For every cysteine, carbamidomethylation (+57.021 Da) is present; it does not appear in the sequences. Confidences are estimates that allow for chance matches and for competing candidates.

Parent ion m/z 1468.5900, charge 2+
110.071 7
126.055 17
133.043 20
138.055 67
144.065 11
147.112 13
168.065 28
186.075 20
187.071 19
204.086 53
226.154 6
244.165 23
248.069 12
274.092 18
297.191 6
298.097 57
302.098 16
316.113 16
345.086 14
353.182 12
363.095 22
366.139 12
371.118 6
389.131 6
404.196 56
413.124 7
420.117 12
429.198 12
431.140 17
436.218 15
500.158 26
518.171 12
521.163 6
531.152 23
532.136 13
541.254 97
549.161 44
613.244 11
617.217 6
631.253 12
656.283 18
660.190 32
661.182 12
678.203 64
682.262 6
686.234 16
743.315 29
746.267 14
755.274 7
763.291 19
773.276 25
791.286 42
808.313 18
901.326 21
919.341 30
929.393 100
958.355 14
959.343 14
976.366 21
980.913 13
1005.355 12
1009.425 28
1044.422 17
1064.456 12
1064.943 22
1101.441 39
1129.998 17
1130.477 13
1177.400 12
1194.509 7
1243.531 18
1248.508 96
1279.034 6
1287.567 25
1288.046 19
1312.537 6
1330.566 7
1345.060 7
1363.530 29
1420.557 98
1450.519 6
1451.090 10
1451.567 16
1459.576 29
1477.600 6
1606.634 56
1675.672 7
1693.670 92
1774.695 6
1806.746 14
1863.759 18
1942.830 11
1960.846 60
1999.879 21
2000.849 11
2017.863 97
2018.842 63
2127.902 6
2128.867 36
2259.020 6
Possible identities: {"CSDGEELQGPGLSWGDFGDWSDHCPK": "90%"}
Modifications: only the fixed ones
Formula: C125H174N34O45S2
Calculated mass: 2935.1814 Da
Species: Homo sapiens
Measured neutral mass: 2935.165 Da
Order not shown by the fragments: C1-S2
Peak assignments:
110.071 → H immonium
133.043 → a1
147.112 → y1
187.071 → internal GE
226.154 → y2-H2O
244.165 → y2
248.069 → b2
298.097 → internal HC
302.098 → internal DGE
316.113 → internal GEE
345.086 → b3-H2O
363.095 → b3
389.131 → internal SDGE
404.196 → y3
413.124 → internal DHC
420.117 → b4
429.198 → internal GEEL
431.140 → internal DGEE
500.158 → internal SDHC
521.163 → a5
531.152 → b5-H2O
541.254 → y4
549.161 → b5
656.283 → y5
660.190 → b6-H2O
678.203 → b6
743.315 → y6
763.291 → a7
773.276 → b7-H2O
791.286 → b7
901.326 → b8-H2O
919.341 → b8
929.393 → y7
958.355 → b9-H2O
959.343 → b9-NH3
976.366 → b9
980.913 → y17++
1009.425 → y18++
1044.422 → y8
1064.456 → y19-H2O++
1064.943 → y19-NH3++
1101.441 → y9
1129.998 → y20++
1194.509 → y21++
1243.531 → b12
1248.508 → y10
1279.034 → y23-NH3++
1287.567 → y23++
1312.537 → b13-H2O
1330.566 → b13
1345.060 → y24++
1363.530 → y11
1420.557 → y12
1459.576 → prec-H2O++
1606.634 → y13
1675.672 → y14-H2O
1693.670 → y14
1806.746 → y15
1863.759 → y16
1942.830 → y17-H2O
1960.846 → y17
2000.849 → y18-NH3
2017.863 → y18
2127.902 → y19-H2O
2128.867 → y19-NH3
2259.020 → y20

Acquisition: Organism(s): Homo sapiens. Method used for fragmentation: HCD.